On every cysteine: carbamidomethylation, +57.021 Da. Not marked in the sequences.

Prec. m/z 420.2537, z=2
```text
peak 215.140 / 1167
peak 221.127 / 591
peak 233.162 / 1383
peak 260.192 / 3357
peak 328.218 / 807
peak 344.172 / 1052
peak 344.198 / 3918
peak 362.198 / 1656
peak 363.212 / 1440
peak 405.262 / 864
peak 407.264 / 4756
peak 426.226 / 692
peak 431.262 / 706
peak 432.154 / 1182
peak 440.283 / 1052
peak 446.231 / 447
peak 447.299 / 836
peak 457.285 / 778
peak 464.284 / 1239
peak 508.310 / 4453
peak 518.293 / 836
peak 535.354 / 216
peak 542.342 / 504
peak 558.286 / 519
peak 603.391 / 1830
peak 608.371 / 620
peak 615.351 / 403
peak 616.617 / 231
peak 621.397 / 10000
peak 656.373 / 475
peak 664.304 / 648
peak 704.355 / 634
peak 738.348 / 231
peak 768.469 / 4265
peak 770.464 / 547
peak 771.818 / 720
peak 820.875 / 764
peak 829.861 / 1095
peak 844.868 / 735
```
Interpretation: AFLTFLK (secure, 99%)
Calculated mass: 838.4953 Da
Mass error: -2.9 ppm
Backbone bonds with an ion: 5 of 6
Protein's organism: Caulobacter vibrioides
Measured neutral mass: 838.493 Da
Order taken from the database: L6-K7
Peak labels:
- 215.140: int LT
- 260.192: y2
- 407.264: y3
- 508.310: y4
- 603.391: y5-H2O
- 621.397: y5
- 768.469: y6

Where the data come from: Sample species: Caulobacter vibrioides NA1000. Experimental condition: strain: NA1000; material: whole cells. For digestion, trypsin was used. The instrument used was timsTOF Pro.